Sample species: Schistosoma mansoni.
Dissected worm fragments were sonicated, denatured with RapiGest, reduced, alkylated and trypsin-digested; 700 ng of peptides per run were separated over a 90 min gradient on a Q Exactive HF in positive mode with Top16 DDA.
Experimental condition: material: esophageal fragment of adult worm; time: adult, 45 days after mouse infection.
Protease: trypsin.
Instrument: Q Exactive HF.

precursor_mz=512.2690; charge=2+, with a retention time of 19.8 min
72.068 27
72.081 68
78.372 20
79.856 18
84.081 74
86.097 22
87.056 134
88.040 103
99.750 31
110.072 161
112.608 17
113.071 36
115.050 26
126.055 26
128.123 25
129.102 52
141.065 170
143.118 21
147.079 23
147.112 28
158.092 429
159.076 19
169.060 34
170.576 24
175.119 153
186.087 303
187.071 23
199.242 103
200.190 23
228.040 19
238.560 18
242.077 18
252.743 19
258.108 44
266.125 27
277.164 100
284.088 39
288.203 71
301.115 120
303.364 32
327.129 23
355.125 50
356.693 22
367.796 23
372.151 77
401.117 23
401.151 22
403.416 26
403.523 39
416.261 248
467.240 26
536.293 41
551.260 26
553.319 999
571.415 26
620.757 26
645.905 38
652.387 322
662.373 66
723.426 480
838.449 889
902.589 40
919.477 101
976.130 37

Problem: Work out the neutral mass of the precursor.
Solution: It is 1022.523 Da, since (m/z − 1.00728) × 2 gives that value.

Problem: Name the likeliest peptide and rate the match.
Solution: NADAVHQIR
Confidence: 0.99

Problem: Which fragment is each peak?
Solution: y1 = 175.119, y2 = 288.203, y3 = 416.261, y4 = 553.319, y4(2+) = 277.164, y5 = 652.387, y6 = 723.426, y7 = 838.449, b2 = 186.087, b3 = 301.115, b4 = 372.151, y4-NH3 = 536.293, b2-NH3 = 169.060, b3-NH3 = 284.088, b4-NH3 = 355.125, a1 = 87.056, a2 = 158.092, internal AD-CO = 159.076, internal AD = 187.071, internal ADA = 258.108, internal HQ = 266.125, Imm-V = 72.081, Imm-L/I = 86.097, Imm-D = 88.040, Imm-H = 110.072

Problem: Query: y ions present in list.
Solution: y1, y2, y3, y4, y5, y6 and y7.

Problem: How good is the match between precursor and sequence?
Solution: Since the calculated m/z is 512.2701, the error works out to -2.2 ppm.

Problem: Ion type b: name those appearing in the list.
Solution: b2, b3 and b4.